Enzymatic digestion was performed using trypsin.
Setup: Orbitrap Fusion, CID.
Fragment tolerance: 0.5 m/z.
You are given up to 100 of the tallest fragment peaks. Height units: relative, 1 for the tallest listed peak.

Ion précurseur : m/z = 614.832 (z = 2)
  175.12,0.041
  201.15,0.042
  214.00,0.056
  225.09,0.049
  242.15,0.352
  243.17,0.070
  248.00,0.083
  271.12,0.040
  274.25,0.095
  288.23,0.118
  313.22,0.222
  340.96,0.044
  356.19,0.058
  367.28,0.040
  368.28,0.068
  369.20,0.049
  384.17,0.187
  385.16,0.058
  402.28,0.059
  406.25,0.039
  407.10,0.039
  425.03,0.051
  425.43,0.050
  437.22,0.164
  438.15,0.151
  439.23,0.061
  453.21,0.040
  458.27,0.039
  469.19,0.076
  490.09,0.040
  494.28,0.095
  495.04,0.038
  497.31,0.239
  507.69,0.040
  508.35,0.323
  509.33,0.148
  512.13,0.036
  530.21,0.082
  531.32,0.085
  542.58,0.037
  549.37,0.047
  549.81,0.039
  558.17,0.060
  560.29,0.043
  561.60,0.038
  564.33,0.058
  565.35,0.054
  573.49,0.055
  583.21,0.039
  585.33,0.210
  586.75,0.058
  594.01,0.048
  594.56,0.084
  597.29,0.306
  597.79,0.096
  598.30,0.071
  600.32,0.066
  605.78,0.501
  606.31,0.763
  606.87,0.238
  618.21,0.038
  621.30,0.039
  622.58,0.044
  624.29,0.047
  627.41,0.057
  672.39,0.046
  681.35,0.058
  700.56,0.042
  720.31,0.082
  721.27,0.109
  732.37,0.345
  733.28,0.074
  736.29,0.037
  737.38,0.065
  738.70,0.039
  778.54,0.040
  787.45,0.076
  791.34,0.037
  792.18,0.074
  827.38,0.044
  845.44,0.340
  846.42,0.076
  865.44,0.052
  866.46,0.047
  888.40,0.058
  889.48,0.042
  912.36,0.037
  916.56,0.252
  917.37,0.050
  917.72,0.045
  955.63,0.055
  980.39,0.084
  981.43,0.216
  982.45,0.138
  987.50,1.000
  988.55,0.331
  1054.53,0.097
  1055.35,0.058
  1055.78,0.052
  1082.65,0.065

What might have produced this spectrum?
1) IQAALNSENLR | 0.99

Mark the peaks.
- y1, 175.12
- y2, 288.23
- y3, 402.28
- y4, 531.32
- y6, 732.37
- y7, 845.44
- y8, 916.56
- y9, 987.50
- y9^2+, 494.28
- b2, 242.15
- b3, 313.22
- b4, 384.17
- b5, 497.31
- b8, 827.38
- b10, 1054.53
- y5-H2O, 600.32
- b2-NH3, 225.09
- b4-NH3, 367.28
- b7-NH3, 681.35
- a4, 356.19
- prec-H2O^2+, 606.31
- y6 13C, 733.28
- y7 13C, 846.42
- y8 13C, 917.37
- y9 13C, 988.55
- b10 13C, 1055.35

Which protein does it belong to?
cGMP-dependent protein kinase (AB1Y20_001277, A0AB34K777), residues 342 to 352.

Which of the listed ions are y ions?
y1, y2, y3, y4, y6, y7, y8 and y9.

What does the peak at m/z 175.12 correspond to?
m/z 175.12 = y1; the last residue (R), charge 1+.